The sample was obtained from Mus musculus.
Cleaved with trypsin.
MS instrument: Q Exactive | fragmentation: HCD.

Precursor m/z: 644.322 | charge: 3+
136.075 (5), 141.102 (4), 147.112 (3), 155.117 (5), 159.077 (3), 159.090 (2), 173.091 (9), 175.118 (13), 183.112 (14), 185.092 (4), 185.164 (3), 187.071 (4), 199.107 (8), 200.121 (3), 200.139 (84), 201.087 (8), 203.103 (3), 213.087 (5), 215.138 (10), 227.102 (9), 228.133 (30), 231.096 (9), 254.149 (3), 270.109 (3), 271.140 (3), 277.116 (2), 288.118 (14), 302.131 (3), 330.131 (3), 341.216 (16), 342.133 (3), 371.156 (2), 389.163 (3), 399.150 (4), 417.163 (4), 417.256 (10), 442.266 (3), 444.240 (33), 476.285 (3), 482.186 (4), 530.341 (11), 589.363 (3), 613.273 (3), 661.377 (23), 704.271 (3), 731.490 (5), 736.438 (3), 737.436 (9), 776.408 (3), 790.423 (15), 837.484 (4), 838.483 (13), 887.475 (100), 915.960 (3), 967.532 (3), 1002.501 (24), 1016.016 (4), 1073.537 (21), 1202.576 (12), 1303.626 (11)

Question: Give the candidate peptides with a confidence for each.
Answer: {"NLLTGETEADPEMIK[GG]R": "99%"}

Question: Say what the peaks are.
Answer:
- y1, 175.118
- y2, 417.256
- y3, 530.341
- y4, 661.377
- y5, 790.423
- y6, 887.475
- y6++, 444.240
- y7, 1002.501
- y8, 1073.537
- y9, 1202.576
- y10, 1303.626
- b2, 228.133
- b3, 341.216
- b4, 442.266
- a2, 200.139
- int(TG), 159.077
- int(EA-CO), 173.091
- int(DP-CO), 185.092
- int(GE), 187.071
- int(PE-CO), 199.107
- int(EA), 201.087
- int(ET-CO), 203.103
- int(DP), 213.087
- int(LT), 215.138
- int(PE), 227.102
- int(ET), 231.096
- int(TGE-H2O), 270.109
- int(TGE), 288.118
- int(TGET), 389.163
- int(GETE), 417.163

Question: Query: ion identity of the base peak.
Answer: m/z 887.475: y6, the last 6 residues (PEMIKR), charge 1+.